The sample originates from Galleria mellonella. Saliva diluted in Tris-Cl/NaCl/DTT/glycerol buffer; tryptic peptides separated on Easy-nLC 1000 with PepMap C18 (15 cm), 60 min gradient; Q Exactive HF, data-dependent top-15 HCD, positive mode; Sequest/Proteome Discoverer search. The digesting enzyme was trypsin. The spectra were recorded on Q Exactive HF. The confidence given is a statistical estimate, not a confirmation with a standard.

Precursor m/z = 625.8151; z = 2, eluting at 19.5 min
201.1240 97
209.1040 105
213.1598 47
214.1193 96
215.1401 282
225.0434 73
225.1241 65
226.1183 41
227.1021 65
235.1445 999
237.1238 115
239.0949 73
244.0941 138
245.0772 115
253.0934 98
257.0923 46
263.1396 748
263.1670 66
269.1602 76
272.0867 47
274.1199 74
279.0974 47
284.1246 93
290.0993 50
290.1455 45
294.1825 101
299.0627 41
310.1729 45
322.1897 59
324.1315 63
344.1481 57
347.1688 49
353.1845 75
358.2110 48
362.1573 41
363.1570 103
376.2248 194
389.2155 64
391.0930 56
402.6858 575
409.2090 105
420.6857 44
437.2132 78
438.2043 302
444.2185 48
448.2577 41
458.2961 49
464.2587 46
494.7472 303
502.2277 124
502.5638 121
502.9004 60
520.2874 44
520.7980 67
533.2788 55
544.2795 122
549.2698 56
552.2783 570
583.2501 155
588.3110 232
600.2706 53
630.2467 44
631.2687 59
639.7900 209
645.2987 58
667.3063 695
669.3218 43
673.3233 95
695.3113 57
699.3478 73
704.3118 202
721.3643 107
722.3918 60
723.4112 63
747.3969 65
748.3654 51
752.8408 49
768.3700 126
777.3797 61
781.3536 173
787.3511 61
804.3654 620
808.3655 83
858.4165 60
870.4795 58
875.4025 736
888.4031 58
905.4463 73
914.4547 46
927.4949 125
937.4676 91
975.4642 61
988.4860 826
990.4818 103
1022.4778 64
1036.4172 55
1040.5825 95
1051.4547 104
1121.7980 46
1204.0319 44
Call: YVLAHDYVDR
Probability: 99%
Next best: none
Molecular formula: C57H83N15O17; Monoisotopic mass: 1249.6091 Da; Matched intensity: 54%; Neutral mass: 1249.616 Da; Stretches of unproven order: D9-R10
Peak assignments: 290.1455 (y2); 389.2155 (y3); 552.2783 (y4); 667.3063 (y5); 804.3654 (y6); 402.6858 (y6^2); 875.4025 (y7); 438.2043 (y7^2); 988.4860 (y8); 494.7472 (y8^2); 544.2795 (y9^2); 263.1396 (b2); 376.2248 (b3); 699.3478 (b6); 358.2110 (b3-18); 235.1445 (a2); 209.1040 (internal AH); 213.1598 (internal VL); 253.0934 (internal HD); 279.0974 (internal DY); 322.1897 (internal LAH); 324.1315 (internal AHD); 437.2132 (internal LAHD)